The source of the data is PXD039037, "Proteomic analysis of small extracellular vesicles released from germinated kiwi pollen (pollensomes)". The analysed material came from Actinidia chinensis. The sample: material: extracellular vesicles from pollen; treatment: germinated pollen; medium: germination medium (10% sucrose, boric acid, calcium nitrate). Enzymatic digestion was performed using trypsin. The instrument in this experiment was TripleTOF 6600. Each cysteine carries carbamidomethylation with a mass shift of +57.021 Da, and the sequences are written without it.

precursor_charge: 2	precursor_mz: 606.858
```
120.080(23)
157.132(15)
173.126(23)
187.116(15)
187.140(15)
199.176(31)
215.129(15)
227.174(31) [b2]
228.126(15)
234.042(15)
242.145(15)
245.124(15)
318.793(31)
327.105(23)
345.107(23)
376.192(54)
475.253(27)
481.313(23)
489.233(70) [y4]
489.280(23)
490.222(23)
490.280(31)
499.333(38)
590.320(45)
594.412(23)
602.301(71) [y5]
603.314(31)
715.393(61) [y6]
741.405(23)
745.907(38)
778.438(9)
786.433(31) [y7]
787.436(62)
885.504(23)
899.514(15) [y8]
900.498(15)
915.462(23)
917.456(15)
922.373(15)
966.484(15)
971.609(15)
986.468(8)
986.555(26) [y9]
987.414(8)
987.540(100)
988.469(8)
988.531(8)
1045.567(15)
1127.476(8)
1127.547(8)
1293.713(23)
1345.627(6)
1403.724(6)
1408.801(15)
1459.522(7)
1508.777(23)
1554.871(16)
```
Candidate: ILSLAILCPGR [0.99]
Elemental formula: C54H97N15O14S
Explained intensity: 21%
Bond coverage: 6 of 10
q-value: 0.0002
Protein match: Rho GDP-dissociation inhibitor like (CEY00_Acc33264, A0A2R6P4S2)
Neutral mass: 1211.701 Da